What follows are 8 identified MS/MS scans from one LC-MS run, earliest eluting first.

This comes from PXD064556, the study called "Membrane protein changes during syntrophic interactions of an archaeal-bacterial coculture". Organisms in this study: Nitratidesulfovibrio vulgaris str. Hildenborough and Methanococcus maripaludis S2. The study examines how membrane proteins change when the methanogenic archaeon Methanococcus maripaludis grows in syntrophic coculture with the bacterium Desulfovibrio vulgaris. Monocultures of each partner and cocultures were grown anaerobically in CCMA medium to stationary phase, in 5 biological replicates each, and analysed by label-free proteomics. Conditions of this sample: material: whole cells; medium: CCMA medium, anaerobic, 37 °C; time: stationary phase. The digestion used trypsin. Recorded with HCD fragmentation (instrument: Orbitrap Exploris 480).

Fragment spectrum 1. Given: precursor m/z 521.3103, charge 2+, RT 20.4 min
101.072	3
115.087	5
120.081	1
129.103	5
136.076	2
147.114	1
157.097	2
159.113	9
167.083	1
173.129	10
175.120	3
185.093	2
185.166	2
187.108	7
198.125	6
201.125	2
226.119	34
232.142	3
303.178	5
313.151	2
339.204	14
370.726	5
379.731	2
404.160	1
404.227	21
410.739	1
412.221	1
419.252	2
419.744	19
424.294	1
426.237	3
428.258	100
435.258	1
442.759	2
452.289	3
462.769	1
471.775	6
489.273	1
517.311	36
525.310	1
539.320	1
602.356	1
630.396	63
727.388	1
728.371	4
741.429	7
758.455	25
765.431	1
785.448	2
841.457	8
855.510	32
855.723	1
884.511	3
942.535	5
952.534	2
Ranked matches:
- VSPQLLTAGR (99%)
Modified residues: none
Molecular formula: C45H80N14O14
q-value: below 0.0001
Protein's organism: Nitratidesulfovibrio vulgaris
Peak annotations:
  101.072 immonium Q
  157.097 internal-SP-CO
  159.113 a2
  167.083 internal-SP-H2O
  175.120 y1
  185.093 internal-SP
  187.108 b2
  198.125 internal-PQ-CO
  226.119 internal-PQ
  232.142 y2
  303.178 y3
  313.151 internal-SPQ
  339.204 internal-PQL
  370.726 y7-H2O++
  379.731 y7++
  404.227 y4
  412.221 b4
  419.252 y8-H2O++
  419.744 y8-NH3++
  426.237 internal-SPQL
  428.258 y8++
  452.289 internal-PQLL
  462.769 y9-H2O++
  471.775 y9++
  517.311 y5
  525.310 b5
  630.396 y6
  741.429 y7-NH3
  758.455 y7
  855.510 y8
  942.535 y9

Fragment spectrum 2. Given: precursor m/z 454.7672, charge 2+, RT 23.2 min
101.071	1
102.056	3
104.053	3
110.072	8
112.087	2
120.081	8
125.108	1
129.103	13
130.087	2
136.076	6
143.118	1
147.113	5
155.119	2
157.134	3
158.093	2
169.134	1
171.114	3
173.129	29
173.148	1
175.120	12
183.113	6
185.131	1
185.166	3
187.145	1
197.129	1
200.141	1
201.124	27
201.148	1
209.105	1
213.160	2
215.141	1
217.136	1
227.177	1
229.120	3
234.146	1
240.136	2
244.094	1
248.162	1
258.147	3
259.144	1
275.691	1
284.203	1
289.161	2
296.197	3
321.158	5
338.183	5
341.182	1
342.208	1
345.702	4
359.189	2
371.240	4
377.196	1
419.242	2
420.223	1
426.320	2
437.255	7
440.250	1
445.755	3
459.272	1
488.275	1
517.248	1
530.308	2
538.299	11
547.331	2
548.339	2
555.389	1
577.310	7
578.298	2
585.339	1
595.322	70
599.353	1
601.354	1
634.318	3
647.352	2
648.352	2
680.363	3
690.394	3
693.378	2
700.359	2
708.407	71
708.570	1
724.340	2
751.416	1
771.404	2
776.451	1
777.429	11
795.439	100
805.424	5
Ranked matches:
- ISLGTVYR (99%)
Modified residues: none
Molecular formula: C41H69N11O12
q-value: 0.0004
Protein's organism: Nitratidesulfovibrio vulgaris
Peak annotations:
  112.087 immonium R-NH3
  136.076 immonium Y
  143.118 internal-LG-CO
  158.093 y1-NH3
  171.114 internal-LG
  173.129 a2
  175.120 y1
  183.113 b2-H2O
  201.124 b2
  240.136 internal-SLG-H2O
  258.147 internal-SLG
  289.161 y5-H2O++
  296.197 b3-H2O
  321.158 y2-NH3
  338.183 y2
  345.702 y6-H2O++
  419.242 y3-H2O
  420.223 y3-NH3
  437.255 y3
  538.299 y4
  577.310 y5-H2O
  578.298 y5-NH3
  595.322 y5
  690.394 y6-H2O
  708.407 y6
  777.429 y7-H2O
  795.439 y7

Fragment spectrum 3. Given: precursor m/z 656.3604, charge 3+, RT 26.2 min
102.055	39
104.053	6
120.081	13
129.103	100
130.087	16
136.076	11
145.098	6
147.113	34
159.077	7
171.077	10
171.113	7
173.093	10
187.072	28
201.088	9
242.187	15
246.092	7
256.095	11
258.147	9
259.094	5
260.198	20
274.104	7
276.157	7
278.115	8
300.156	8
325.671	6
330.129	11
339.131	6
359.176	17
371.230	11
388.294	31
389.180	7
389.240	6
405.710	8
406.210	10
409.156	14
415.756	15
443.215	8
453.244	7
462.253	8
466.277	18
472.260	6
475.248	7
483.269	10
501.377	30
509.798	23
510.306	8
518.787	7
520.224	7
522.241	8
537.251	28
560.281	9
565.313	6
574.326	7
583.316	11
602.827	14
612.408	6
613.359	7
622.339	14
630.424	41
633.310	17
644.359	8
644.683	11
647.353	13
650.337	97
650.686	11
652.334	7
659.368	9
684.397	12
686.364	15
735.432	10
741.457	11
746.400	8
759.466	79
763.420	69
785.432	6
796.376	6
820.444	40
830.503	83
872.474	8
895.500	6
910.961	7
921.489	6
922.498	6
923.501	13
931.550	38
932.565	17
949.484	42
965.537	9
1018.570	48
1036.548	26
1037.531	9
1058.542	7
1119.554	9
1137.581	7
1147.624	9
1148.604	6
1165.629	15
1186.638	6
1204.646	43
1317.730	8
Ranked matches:
- KYNMLIGESTAEEIKIK (99%)
Modified residues: none
Molecular formula: C87H147N21O28S
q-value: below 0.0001
Protein's organism: Nitratidesulfovibrio vulgaris
Peak annotations:
  102.055 immonium E
  104.053 immonium M
  129.103 y1-H2O
  130.087 y1-NH3
  136.076 immonium Y
  145.098 internal-TA-CO
  147.113 y1
  159.077 internal-GE-CO
  171.113 internal-IG
  173.093 internal-TA
  187.072 internal-GE
  201.088 internal-AE
  242.187 y2-H2O
  246.092 internal-NM
  256.095 internal-GES-H2O
  259.094 internal-EE
  260.198 y2
  274.104 internal-GES
  278.115 internal-YN
  300.156 internal-IGE
  325.671 b5++
  330.129 internal-AEE
  359.176 internal-NML
  371.230 y6-H2O++
  388.294 y3
  389.180 b3-NH3
  406.210 b3
  409.156 internal-YNM
  415.756 y7++
  443.215 internal-AEEI
  466.277 y8++
  472.260 internal-NMLI
  475.248 b8++
  501.377 y4
  509.798 y9++
  520.224 b4-NH3
  522.241 internal-YNML
  537.251 b4
  560.281 b10-H2O++
  565.313 y10-H2O++
  602.827 y11++
  612.408 y5-H2O
  622.339 a5
  630.424 y5
  633.310 b5-NH3
  650.337 b5
  650.686 parent-NH3+++
  659.368 y12++
  741.457 y6-H2O
  746.400 b6-NH3
  759.466 y6
  763.420 b6
  820.444 b7
  830.503 y7
  921.489 a8
  922.498 a8 13C
  931.550 y8
  949.484 b8
  1119.554 b10-H2O
  1147.624 y10
  1186.638 y11-H2O
  1204.646 y11
  1317.730 y12

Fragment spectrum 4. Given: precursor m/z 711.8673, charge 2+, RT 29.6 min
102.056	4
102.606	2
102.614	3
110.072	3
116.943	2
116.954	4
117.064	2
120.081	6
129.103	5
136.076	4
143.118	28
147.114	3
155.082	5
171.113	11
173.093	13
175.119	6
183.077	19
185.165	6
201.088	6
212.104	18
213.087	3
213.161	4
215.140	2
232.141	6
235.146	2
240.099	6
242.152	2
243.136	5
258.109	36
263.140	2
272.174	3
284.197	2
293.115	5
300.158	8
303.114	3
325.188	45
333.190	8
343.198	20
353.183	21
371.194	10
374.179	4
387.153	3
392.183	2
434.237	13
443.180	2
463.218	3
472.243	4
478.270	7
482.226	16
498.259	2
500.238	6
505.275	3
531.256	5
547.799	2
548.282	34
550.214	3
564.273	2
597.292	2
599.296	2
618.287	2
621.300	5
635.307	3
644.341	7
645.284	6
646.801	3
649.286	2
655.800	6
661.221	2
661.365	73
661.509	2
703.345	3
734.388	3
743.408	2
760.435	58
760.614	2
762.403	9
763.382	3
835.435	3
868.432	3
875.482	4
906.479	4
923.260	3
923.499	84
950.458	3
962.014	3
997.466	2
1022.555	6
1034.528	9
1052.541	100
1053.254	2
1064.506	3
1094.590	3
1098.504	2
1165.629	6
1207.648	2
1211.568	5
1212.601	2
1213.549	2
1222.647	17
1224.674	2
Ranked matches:
- EAGIEYVLNTTGR (99%)
Modified residues: none
Molecular formula: C61H99N17O22
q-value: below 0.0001
Protein's organism: Nitratidesulfovibrio vulgaris
Peak annotations:
  102.056 a1
  136.076 immonium Y
  143.118 internal-GI-CO
  171.113 internal-GI
  173.093 a2
  175.119 y1
  183.077 b2-H2O
  185.165 internal-VL-CO
  201.088 b2
  213.161 internal-VL
  215.140 internal-IE-CO
  232.141 y2
  235.146 internal-YV-CO
  240.099 b3-H2O
  242.152 internal-AGI
  243.136 internal-IE
  258.109 b3
  263.140 internal-YV
  293.115 internal-EY
  300.158 internal-GIE
  333.190 y3
  343.198 a4
  353.183 b4-H2O
  371.194 b4
  392.183 internal-EYV
  434.237 y4
  463.218 internal-GIEY
  472.243 a5
  482.226 b5-H2O
  500.238 b5
  531.256 y5-NH3
  548.282 y5
  644.341 y6-NH3
  645.284 b6-H2O
  661.365 y6
  743.408 y7-NH3
  760.435 y7
  906.479 y8-NH3
  923.499 y8
  1034.528 y9-H2O
  1052.541 y9
  1165.629 y10
  1222.647 y11

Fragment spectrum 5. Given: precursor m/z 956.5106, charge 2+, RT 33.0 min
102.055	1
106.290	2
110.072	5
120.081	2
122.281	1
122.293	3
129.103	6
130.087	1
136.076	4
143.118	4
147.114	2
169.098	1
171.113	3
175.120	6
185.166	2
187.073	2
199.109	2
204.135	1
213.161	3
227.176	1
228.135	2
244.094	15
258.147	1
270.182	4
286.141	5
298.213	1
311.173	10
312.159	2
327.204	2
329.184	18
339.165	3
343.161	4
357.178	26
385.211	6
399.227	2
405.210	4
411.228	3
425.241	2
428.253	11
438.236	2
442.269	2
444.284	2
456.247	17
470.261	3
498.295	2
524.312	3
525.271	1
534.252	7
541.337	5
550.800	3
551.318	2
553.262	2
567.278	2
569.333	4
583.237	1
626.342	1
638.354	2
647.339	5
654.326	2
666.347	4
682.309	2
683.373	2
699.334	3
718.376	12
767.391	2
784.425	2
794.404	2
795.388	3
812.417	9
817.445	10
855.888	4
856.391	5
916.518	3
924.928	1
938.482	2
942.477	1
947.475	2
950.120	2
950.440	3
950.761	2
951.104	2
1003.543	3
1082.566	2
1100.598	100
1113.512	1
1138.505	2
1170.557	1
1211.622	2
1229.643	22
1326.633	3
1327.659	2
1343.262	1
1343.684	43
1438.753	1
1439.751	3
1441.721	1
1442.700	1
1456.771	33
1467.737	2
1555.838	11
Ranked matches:
- ADGIVLNEPSVVAIETER (99%)
Modified residues: none
Molecular formula: C82H138N22O30
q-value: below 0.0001
Protein's organism: Nitratidesulfovibrio vulgaris
Peak annotations:
  102.055 immonium E
  143.118 internal-GI-CO
  171.113 internal-GI
  175.120 y1
  185.166 internal-IV-CO
  187.073 b2
  213.161 internal-IV
  228.135 internal-LN
  244.094 b3
  270.182 internal-GIV
  286.141 internal-DGI
  327.204 internal-VLN
  329.184 a4
  339.165 b4-H2O
  357.178 b4
  385.211 internal-DGIV
  405.210 y3
  428.253 a5
  438.236 b5-H2O
  456.247 b5
  534.252 y4
  541.337 a6
  550.800 y10++
  551.318 b6-H2O
  569.333 b6
  647.339 y5
  666.347 b7-NH3
  683.373 b7
  718.376 y6
  784.425 a8
  794.404 b8-H2O
  795.388 b8-NH3
  812.417 b8
  817.445 y7
  916.518 y8
  1003.543 y9
  1100.598 y10
  1211.622 y11-H2O
  1229.643 y11
  1343.684 y12
  1438.753 y13-H2O
  1439.751 y13-NH3
  1456.771 y13
  1555.838 y14

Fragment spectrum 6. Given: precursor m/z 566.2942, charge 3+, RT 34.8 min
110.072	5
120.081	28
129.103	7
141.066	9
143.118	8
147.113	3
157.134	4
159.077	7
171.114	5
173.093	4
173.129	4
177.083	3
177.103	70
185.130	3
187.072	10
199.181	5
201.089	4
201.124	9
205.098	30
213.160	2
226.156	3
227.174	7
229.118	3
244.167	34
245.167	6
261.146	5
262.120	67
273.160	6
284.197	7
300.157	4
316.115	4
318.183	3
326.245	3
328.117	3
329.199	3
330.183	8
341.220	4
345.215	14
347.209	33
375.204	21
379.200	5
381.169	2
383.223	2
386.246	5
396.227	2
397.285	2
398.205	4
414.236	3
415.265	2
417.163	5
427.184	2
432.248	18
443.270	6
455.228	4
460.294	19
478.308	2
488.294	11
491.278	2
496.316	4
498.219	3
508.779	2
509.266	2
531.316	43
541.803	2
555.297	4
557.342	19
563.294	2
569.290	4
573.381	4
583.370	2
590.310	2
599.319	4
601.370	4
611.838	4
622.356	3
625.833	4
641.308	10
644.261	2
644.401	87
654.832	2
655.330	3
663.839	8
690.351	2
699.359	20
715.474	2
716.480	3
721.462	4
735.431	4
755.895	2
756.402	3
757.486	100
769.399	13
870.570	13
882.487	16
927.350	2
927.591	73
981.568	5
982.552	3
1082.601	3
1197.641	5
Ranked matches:
- ADIAEDTVLKWGHLE (90%)
Modified residues: none
Molecular formula: C76H117N19O25
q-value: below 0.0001
Protein's organism: Nitratidesulfovibrio vulgaris
Peak annotations:
  110.072 immonium H
  159.077 a2
  187.072 b2
  261.146 y2
  300.157 b3
  398.205 y3
  455.228 y4
  491.278 y8++
  541.803 y9++
  590.310 y10-H2O++
  599.319 y10++
  641.308 y5
  654.832 y11-H2O++
  655.330 y11-NH3++
  663.839 y11++
  690.351 y12-H2O++
  699.359 y12++
  755.895 y13++
  756.402 y13++ 13C
  769.399 y6
  882.487 y7
  981.568 y8
  1082.601 y9
  1197.641 y10
Probable co-eluting peptide: GFGLLIVSTPK, charge 2, m/z 566.35; its peaks: y1 147.113, b2 205.098, y2 244.167, b3 262.120, y3 345.215, b4 375.204, y4 432.248, y5 531.316, b6 601.370, y6 644.401, y7 757.486, y8 870.570, y9 927.591

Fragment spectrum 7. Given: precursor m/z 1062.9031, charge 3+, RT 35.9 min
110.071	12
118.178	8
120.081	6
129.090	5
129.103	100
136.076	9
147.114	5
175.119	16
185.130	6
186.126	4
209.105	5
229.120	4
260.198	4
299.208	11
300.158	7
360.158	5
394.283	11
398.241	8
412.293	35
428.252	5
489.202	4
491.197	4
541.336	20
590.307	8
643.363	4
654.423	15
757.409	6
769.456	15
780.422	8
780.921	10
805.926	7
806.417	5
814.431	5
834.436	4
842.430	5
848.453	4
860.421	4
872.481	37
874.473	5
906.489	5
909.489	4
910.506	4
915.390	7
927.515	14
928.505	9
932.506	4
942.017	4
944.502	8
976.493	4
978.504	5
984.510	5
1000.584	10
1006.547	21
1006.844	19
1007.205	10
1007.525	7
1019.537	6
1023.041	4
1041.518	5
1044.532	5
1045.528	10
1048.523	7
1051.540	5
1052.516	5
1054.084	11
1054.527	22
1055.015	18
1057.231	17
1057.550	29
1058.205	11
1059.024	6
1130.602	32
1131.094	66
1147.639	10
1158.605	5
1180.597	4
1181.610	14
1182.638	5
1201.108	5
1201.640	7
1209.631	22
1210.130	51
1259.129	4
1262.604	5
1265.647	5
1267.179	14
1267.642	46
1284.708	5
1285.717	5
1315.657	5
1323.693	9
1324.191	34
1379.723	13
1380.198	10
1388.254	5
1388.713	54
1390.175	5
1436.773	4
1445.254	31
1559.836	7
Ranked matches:
- GLKIELDGTPFEIVDFQHFKPGKGGAMVR (90%)
Modified residues: none
Molecular formula: C146H228N38O40S
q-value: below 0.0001
Protein's organism: Nitratidesulfovibrio vulgaris
Peak annotations:
  110.071 immonium H
  120.081 immonium F
  175.119 y1
  299.208 b3
  394.283 b4-H2O
  412.293 b4
  541.336 b5
  590.307 y6
  654.423 b6
  769.456 b7
  780.422 y14++
  780.921 y14++ 13C
  805.926 b15-NH3++
  814.431 b15++
  872.481 y9
  910.506 b9-NH3
  927.515 b9
  1000.584 y10
  1006.547 b10-H2O
  1057.231 parent-NH3+++
  1130.602 y20++
  1131.094 y20++ 13C
  1147.639 y11
  1201.108 y22-NH3++
  1209.631 y22++
  1210.130 y22++ 13C
  1284.708 y12
  1285.717 y12 13C
  1323.693 y24++
  1559.836 y14

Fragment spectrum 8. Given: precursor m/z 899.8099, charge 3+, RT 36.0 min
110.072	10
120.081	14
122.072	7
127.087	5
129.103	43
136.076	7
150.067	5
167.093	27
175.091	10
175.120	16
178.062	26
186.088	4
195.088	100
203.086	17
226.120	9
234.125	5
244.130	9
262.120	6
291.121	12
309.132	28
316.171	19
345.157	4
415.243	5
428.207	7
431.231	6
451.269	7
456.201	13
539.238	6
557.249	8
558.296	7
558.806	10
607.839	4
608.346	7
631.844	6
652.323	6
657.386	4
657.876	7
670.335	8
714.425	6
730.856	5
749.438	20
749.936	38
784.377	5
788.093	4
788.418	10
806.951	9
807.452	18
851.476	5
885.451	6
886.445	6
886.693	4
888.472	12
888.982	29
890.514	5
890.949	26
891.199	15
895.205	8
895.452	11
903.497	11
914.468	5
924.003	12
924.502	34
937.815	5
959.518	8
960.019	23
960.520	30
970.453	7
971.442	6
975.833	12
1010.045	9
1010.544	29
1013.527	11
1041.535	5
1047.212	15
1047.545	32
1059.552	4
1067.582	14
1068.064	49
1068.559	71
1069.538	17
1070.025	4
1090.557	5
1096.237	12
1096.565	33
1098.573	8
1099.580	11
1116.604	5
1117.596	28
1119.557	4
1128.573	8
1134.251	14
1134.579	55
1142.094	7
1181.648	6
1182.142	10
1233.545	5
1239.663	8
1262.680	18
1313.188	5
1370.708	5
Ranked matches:
- AMLVYEANPVYALPQGSAFKDTLAK (90%)
Modified residues: none
Molecular formula: C124H193N29O36S
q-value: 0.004
Protein's organism: Nitratidesulfovibrio vulgaris
Peak annotations:
  120.081 immonium F
  129.103 y1-H2O
  136.076 immonium Y
  175.091 a2
  203.086 b2
  316.171 b3
  415.243 b4
  631.844 y12++
  903.497 y17++
  960.520 y18++
  1142.094 y21++
  1239.663 y23-NH3++
  1262.680 y12
Probable co-eluting peptide: GHNFTLNADFDKVDTAAYDALVVPGGRAPEYIR, charge 4, m/z 898.96; its peaks: y1 175.120, b2 195.088, b3 309.132, y3 451.269, b4 456.201, b5 557.249, b6 670.335, b7 784.377